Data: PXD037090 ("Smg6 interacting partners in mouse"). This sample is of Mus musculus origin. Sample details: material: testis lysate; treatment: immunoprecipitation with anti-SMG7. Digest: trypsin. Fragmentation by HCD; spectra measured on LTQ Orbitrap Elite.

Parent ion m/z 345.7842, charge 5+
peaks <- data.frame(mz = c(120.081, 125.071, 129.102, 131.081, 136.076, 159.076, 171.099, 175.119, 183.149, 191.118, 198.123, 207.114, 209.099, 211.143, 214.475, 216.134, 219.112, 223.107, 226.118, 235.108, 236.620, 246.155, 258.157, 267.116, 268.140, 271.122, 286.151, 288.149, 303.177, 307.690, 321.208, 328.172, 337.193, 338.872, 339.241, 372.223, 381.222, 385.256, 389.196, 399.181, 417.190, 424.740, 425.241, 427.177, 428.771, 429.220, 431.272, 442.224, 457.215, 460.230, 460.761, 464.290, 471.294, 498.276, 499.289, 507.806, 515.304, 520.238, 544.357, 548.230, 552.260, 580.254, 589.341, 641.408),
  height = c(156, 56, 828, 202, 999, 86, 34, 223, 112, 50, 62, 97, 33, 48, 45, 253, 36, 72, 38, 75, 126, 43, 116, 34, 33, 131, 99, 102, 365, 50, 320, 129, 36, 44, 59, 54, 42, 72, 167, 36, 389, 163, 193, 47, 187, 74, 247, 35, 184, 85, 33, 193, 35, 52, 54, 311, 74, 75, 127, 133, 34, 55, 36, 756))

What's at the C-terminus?
Arginine (R).

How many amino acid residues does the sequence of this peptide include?
Number of residues: 15.

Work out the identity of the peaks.
m/z 175.119: y1
m/z 246.155: y2
m/z 303.177: y3
m/z 431.272: y4
m/z 544.357: y5
m/z 641.408: y6
m/z 321.208: y6^2
m/z 214.475: y6^3
m/z 385.256: y7^2
m/z 428.771: y8^2
m/z 464.290: y9^2
m/z 507.806: y10^2
m/z 338.872: y10^3
m/z 589.341: y11^2
m/z 288.149: b2
m/z 417.190: b3
m/z 209.099: b3^2
m/z 548.230: b4
m/z 286.151: y3-NH3
m/z 499.289: y10-NH3^2
m/z 271.122: b2-NH3
m/z 399.181: b3-H2O
m/z 389.196: a3
m/z 520.238: a4
m/z 131.081: int(SA-CO)
m/z 159.076: int(SA)
m/z 183.149: int(PL-CO)
m/z 198.123: int(SK-H2O)
m/z 211.143: int(PL)
m/z 216.134: int(SK)
m/z 339.241: int(KPL)
m/z 580.254: int(REMY)
m/z 136.076: Imm-Y

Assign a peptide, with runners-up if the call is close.
MREMYSASKPLKGAR (almost certain, 99%)

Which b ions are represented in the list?
b2, b3 and b4.

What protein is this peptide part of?
Adenosylhomocysteinase (Ahcy, P50247), residues 35 to 49; number of other genes with the same peptide: 2.

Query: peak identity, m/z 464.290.
The peak at m/z 464.290 comes from y9^2, that is, the last 9 residues (ASKPLKGAR), charge 2+.